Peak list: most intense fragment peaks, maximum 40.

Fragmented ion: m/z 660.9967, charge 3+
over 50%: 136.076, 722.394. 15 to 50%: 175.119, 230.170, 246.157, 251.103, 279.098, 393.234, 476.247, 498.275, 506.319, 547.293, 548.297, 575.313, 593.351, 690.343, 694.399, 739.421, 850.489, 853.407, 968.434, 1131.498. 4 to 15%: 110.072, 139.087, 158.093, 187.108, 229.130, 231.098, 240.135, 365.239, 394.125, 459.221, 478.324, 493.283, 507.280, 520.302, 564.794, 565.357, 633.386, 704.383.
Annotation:
imm(Y) 136.08
y1-NH3 158.09
y1 175.12
y2-NH3 229.13
tag ion 230.17
int. TE 231.10
y2 246.16
int. YD-CO 251.10
int. YD 279.10
int. DYD 394.13
y4-NH3 459.22
y4 476.25
b6-H2O^2+ 498.28
b6^2+ 507.28
b7^2+ 564.79
y5 575.31
y6 690.34
b5 850.49
y7 853.41
y8 968.43
y9 1131.50
Call: YLSEK[TMT6plex]YDYDVTEAR, probability 0.98
Mods: a TMT 6/10/11-plex tag on K5
Formula: C86[13C]4H134N19[15N]O30
Calculated monoisotopic mass: 1979.9679 Da
Intensity explained: 58%
Bonds covered: 8 of 13
Species: Drosophila melanogaster
Residues whose order the peaks leave open: Y1-K5, T11-E12

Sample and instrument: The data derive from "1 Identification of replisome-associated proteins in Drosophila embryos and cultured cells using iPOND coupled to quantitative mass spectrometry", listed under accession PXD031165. Sample source (organism): Drosophila melanogaster. The sample: extract: iPOND streptavidin pull-down of EdU-labelled nascent chromatin; multiplexed conditions: EdU pulse and thymidine chase replicates. Proteins were digested with trypsin. These are HCD spectra.